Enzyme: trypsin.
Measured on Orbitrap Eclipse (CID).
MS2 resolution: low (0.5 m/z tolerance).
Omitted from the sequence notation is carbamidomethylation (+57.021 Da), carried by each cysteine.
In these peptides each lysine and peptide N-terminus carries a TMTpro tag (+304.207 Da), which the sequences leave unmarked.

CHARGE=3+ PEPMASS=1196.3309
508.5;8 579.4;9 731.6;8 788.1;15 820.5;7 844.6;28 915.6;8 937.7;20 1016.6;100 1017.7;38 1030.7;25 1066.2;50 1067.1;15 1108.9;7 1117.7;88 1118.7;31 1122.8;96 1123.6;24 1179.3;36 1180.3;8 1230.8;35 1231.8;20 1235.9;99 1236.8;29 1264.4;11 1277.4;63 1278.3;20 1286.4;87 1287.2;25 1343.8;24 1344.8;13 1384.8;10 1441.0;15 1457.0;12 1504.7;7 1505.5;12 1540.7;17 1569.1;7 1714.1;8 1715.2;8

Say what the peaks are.
y2 (508.5), y3 (579.4), b10++ (731.6), b11++ (788.1), y5 (820.5), b12++ (844.6), b13++ (937.7), y7 (1016.6), y7 isotope (1017.7), b15++ (1030.7), b16++ (1066.2), y8 (1117.7), y8 isotope (1118.7), b17++ (1122.8), b18++ (1179.3), y9 (1230.8), y9 isotope (1231.8), b19++ (1235.9), b20-H2O++ (1277.4), b20++ (1286.4), y10 (1343.8), y10 isotope (1344.8), b23++ (1441.0), y11 (1457.0), b24++ (1504.7), b25++ or y25++ (1540.7), b26++ (1569.1), y14 (1714.1), y14 isotope (1715.2)

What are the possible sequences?
DSSTWTVDHQLLWGEALLITPVLQAGK
Confidence: high, 99%

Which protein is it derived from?
Lysosomal alpha-glucosidase (GAA, P10253), residues 734 to 760.

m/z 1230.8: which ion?
The peak at m/z 1230.8 is the ion y9, which here means the last 9 residues (ITPVLQAGK), charge 1+.

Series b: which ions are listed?
b10, b11, b12, b13, b15, b16, b17, b18, b19, b20, b23, b24 and b26.